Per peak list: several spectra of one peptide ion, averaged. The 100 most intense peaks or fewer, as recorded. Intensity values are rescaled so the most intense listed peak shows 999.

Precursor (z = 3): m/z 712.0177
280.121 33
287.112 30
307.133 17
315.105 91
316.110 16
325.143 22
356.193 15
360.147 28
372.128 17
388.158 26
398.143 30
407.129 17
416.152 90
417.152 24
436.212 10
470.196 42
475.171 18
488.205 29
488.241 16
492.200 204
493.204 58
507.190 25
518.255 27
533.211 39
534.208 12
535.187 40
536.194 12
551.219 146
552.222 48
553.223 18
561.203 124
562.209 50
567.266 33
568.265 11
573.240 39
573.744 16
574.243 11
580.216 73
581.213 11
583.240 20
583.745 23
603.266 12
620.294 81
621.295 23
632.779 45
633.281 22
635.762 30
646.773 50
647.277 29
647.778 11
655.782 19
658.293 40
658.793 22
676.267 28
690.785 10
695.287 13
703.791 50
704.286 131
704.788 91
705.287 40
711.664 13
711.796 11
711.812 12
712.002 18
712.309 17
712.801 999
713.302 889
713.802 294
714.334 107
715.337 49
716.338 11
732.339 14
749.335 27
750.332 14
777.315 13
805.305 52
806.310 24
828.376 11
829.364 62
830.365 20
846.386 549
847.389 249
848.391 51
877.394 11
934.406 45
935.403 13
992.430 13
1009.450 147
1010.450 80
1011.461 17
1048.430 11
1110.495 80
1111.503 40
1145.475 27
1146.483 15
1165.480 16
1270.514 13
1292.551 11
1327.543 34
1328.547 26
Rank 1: NVVIQRPGC[Carbamidomethyl]TYPEKPDFN - near certain, 99%
Mods: carbamidomethylation on C9 | Calculated mass: 2133.0313 Da | Stretches of unproven order: N1-P7, P15-D16, F17-N18
Annotation: 280.121 y2, 315.105 internal PGC[Carbamidomethyl], 316.110 internal PGC[Carbamidomethyl]+i, 360.147 internal PDF, 416.152 internal PGC[Carbamidomethyl]T, 417.152 internal PGC[Carbamidomethyl]T+i, 475.171 y4-NH3, 488.241 internal KPDF, 492.200 y4, 493.204 y4+i, 518.255 internal YPEK, 567.266 internal PEKPD, 568.265 internal PEKPD+i, 603.266 y5-NH3, 620.294 y5, 621.295 y5+i, 635.762 y10^2, 676.267 internal PGC[Carbamidomethyl]TYP, 703.791 y12-H2O^2, 704.286 y12-NH3^2, 704.788 y12-NH3^2+i, 705.287 y12-NH3^2+2i, 712.002 precursor^3, 714.334 internal PEKPDF, 715.337 internal PEKPDF+i, 716.338 internal PEKPDF+2i, 749.335 y6, 750.332 y6+i, 828.376 y7-H2O, 829.364 y7-NH3, 830.365 y7-NH3+i, 846.386 y7, 847.389 y7+i, 848.391 y7+2i, 992.430 y8-NH3, 1009.450 y8, 1010.450 y8+i, 1011.461 y8+2i, 1110.495 y9, 1111.503 y9+i, 1270.514 y10, 1327.543 y11, 1328.547 y11+i

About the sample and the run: Derived from Zea mays. Note that fragmentation was by CID.